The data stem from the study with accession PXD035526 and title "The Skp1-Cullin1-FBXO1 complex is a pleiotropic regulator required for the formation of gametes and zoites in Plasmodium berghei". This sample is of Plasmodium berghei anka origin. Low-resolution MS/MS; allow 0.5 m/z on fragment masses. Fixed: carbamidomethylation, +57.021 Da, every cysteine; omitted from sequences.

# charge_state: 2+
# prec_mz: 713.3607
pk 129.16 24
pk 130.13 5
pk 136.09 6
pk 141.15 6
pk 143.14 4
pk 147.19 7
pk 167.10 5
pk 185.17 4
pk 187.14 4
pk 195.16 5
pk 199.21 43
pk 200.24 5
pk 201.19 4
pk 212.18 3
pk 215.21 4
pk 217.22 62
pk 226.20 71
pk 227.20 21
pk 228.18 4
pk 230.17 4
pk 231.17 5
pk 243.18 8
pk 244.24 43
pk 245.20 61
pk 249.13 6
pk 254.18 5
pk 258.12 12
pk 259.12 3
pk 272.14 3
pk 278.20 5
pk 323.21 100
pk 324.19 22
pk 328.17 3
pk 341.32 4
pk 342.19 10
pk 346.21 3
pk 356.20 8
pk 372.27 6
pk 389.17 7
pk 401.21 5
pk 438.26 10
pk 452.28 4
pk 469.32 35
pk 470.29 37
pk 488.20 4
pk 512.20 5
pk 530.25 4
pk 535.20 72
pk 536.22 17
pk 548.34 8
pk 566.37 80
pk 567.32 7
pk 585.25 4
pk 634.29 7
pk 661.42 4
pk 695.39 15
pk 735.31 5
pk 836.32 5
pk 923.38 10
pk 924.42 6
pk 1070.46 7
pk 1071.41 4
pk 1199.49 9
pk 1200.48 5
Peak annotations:
147.19  y1+
278.20  y2+
438.26  y3+
535.20  y4+
634.29  y5+
735.31  y6+
836.32  y7+
923.38  y8+
1070.46  y9+
1199.49  y10+
356.20  b3+
129.16  y1-H2O+
199.21  a2+
328.17  a3+
536.22  y4+ M+1
924.42  y8+ M+1
1071.41  y9+ M+1
1200.48  y10+ M+1
Call: IIEFSTTVPCMK (0.99)
PTMs: only the fixed ones | Formula: C63H104N14O19S2 | Calculated mass: 1424.7044 Da | Share of listed intensity explained: 25% | Observed mass: 1424.707 Da | Residues whose order the peaks leave open: none